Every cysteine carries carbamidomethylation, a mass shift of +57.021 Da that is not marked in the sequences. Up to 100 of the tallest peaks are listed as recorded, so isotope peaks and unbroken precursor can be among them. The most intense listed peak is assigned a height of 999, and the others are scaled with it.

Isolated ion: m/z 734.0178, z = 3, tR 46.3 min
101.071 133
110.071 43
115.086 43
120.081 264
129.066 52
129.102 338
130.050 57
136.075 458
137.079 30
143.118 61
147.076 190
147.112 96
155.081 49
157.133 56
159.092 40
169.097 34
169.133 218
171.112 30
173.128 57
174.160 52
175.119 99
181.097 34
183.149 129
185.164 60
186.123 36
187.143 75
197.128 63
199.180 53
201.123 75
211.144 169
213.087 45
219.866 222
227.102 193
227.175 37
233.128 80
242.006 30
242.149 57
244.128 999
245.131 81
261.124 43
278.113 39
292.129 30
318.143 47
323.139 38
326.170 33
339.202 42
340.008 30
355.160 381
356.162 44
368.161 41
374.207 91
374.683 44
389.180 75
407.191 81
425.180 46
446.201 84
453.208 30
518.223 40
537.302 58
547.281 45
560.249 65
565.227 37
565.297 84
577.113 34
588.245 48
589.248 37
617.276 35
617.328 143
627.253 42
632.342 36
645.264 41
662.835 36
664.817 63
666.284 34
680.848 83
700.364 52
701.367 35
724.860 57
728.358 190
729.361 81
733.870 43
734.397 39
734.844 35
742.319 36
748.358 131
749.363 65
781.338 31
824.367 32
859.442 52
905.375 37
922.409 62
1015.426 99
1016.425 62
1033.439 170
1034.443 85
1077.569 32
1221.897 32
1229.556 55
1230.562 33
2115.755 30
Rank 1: FGYGYGPYQPVPEQPLYPQ
Probability: 99%
Competing matches: nothing close
Elemental formula: C107H142N22O29 | Calculated mass: 2199.0313 Da | Error: +0.1 ppm | Intensity explained: 56% | Protein match: Statherin (STATH, P02808) | Observed mass: 2199.032 Da | Order not fixed by the main ion series: F1-Y3, P10-V11, P12-Q14, P15-L16
Labelled peaks:
  147.08 y1 +Q
  244.13 y2 +P
  407.19 y3 +Y
  617.33 y5 +PL
  368.16 b3 +FGY
  425.18 b4 +G
  588.25 b5 +Y
  645.26 b6 +G
  742.32 b7 +P
  905.38 b8 +Y
  1033.44 b9 +Q
  1229.56 b11 +PV
  129.07 y1-18
  130.05 y1-17
  227.10 y2-17
  389.18 y3-18
  728.36 y6-17
  627.25 b6-18
  1015.43 b9-18
  560.25 a5
  278.11 int GYG
  318.14 int YGP
  326.17 int VPE
  339.20 int QPL
  355.16 int PEQ
  374.21 int PLY
  446.20 int GPYQ
  565.30 int PEQPL
  101.07 imm Q
  120.08 imm F
  136.08 imm Y
  137.08 imm Y+i
  245.13 y2+i
  356.16 int PEQ+i
  589.25 b5+i
  729.36 y6-17+i
  1016.43 b9-18+i
  1034.44 b9+i
  1230.56 b11+i

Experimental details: Sample: Homo sapiens. Recorded for this sample: material: ancient dental calculus. The proteins had been digested by trypsin.